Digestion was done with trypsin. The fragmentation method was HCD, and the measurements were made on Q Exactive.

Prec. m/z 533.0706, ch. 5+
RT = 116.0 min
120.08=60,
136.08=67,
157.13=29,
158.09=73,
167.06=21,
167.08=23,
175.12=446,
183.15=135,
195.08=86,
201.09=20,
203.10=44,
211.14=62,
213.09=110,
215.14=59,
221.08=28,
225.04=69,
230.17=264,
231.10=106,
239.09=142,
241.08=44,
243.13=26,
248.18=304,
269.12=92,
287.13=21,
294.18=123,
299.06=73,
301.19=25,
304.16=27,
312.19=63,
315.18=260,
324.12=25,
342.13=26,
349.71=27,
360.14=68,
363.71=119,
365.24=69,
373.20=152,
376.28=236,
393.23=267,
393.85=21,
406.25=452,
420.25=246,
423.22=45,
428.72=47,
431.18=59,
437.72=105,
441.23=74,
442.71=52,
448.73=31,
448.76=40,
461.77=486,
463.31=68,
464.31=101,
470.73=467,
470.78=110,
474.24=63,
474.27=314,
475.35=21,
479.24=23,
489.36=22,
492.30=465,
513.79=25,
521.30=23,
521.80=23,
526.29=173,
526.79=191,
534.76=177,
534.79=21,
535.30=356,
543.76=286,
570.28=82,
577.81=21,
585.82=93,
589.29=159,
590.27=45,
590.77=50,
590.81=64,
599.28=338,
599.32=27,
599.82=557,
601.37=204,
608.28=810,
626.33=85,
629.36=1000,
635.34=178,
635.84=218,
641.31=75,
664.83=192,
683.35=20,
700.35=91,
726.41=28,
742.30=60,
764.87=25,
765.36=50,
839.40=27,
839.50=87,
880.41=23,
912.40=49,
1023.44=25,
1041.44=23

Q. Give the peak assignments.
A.
| m/z | ion |
|---|---|
| 175.12 | y1 +R |
| 304.16 | y2 +E |
| 474.27 | y4 +GL |
| 589.29 | y5 +D |
| 373.20 | y6^2 +R |
| 437.72 | y7^2 +E |
| 393.23 | b1 +[TMT6plex]-Y |
| 492.30 | b2 +V |
| 629.36 | b3 +H |
| 315.18 | b3^2 |
| 726.41 | b4 +P |
| 363.71 | b4^2 |
| 839.50 | b5 +L |
| 420.25 | b5^2 |
| 470.78 | b6^2 +T |
| 535.30 | b7^2 +E |
| 599.82 | b8^2 +E |
| 635.34 | b9^2 +A |
| 158.09 | y1-NH3 |
| 287.13 | y2-NH3 |
| 428.72 | y7-H2O^2 |
| 461.77 | b6-H2O^2 |
| 526.29 | b7-H2O^2 |
| 590.81 | b8-H2O^2 |
| 626.33 | b9-H2O^2 |
| 365.24 | a1 |
| 464.31 | a2 |
| 601.37 | a3 |
| 183.15 | int PL-CO |
| 201.09 | int EA |
| 203.10 | int TE-CO |
| 211.14 | int PL |
| 213.09 | int TE-H2O |
| 215.14 | int LT |
| 231.10 | int TE |
| 243.13 | int IE |
| 294.18 | int PLT-H2O |
| 312.19 | int PLT |
| 342.13 | int TEE-H2O |
| 360.14 | int TEE |
| 431.18 | int TEEA |
| 441.23 | int PLTE |
| 570.28 | int PLTEE |
| 641.31 | int PLTEEA |
| 136.08 | immonium Y |
| 230.17 | whole tag |
| 526.79 | b7-H2O^2 iso1 |
| 635.84 | b9^2 iso1 |

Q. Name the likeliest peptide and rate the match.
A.
1) [TMT6plex]-YVHPLTEEAIEEM[Oxidation]ERDGLER - high

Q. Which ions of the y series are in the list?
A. y1, y2, y4, y5, y6 and y7.

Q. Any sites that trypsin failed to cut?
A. Yes, 1; the enzyme did not cut after R15.